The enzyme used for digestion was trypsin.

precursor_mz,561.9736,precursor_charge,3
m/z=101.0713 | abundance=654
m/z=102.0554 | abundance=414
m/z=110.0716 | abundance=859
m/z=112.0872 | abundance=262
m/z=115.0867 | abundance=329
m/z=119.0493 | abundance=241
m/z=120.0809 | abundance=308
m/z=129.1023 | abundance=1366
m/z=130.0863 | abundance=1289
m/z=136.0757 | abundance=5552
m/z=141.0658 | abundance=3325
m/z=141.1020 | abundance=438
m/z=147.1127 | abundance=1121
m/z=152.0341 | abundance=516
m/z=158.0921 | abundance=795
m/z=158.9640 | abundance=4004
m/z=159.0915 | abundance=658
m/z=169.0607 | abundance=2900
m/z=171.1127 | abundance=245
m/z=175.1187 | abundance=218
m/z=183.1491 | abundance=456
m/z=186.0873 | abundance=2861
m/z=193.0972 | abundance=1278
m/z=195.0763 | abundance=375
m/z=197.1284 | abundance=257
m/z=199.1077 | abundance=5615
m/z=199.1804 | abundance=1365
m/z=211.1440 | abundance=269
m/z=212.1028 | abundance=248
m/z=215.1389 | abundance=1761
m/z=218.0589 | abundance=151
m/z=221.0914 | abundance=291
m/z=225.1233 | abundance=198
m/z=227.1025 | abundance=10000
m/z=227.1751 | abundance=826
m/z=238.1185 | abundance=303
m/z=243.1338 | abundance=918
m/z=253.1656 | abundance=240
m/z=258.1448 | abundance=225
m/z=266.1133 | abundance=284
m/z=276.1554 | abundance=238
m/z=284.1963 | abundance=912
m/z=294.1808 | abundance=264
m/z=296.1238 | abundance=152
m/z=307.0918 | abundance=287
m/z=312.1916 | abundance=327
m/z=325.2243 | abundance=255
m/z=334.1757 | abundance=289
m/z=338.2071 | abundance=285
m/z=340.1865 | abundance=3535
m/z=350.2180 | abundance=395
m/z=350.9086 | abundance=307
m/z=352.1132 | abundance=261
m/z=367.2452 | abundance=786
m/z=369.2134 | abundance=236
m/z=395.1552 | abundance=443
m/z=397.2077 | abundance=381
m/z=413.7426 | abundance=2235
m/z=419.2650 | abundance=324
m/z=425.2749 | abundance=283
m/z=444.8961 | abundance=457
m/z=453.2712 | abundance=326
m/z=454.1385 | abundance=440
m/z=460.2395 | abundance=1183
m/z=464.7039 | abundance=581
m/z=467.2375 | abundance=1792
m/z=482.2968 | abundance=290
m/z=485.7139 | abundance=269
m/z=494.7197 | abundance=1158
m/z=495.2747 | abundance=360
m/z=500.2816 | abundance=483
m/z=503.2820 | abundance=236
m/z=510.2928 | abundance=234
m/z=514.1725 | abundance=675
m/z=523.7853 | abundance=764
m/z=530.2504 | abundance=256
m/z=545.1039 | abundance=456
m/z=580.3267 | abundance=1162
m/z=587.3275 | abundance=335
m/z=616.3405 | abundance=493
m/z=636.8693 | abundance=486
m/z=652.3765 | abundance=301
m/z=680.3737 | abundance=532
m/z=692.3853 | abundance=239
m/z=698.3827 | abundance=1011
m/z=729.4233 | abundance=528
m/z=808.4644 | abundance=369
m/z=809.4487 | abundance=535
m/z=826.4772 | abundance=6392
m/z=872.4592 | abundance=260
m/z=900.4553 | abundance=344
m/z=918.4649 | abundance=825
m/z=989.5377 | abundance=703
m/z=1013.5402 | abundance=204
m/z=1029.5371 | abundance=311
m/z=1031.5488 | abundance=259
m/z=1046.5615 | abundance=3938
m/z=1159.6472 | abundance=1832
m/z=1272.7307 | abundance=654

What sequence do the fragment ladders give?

Since the precursor at m/z 561.9736 has charge 3+, its neutral mass is 1682.899 Da.

Reading the y ions from the C-terminus, with water plus a proton (19.018) as the start:
y1 147.1127: +128.0949 = K
y2 276.1554: +129.0427 = E
y4 460.2395: +184.0841 = possibly P + S
y5 616.3405: +156.1010 = R
y6 729.4233: +113.0828 = L/I
y7 826.4772: +97.0539 = P
y8 989.5377: +163.0605 = Y
y9 1046.5615: +57.0238 = G
y10 1159.6472: +113.0857 = L/I
y11 1272.7307: +113.0835 = L/I
Delta mass, final y ion to intact peptide (MH+): 411.18 = a stretch that the mass alone does not identify

From these steps alone: <411.18>LLGYPLR<184.0841>EK. Leu and Ile weigh the same, so both are written L.

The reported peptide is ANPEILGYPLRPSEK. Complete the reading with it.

411.18 Da is ANPE, whose residues add up to 411.175.
184.0841 Da is PS, whose residues add up to 184.085.
Its calculated mass is 1682.899 Da, and the precursor gives 1682.899.

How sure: confident, 99%
Peaks accounted for:
mz,ion
102.06,imm(E)
112.09,imm(R-NH3)
129.10,y1-H2O+
130.09,y1-NH3+
136.08,imm(Y)
147.11,y1+
158.09,a2+
169.06,b2-NH3+
186.09,b2+
258.14,y2-H2O+
266.11,b3-NH3+
276.16,y2+
284.20,int(ILG)
334.18,int(LGY)
340.19,int(PEI)
367.25,int(PLR)
395.16,b4-NH3+
413.74,y7++
453.27,int(PEIL)
460.24,y4+
495.27,y8++
500.28,y13+++
510.29,int(PEILG)
523.79,y9++
580.33,y10++
616.34,y5+
636.87,y11++
680.37,int(PLRPSE)
692.39,y12-H2O++
729.42,y6+
808.46,y7-H2O+
809.45,y7-NH3+
826.48,y7+
989.54,y8+
1029.54,y9-NH3+
1046.56,y9+
1159.65,y10+
1272.73,y11+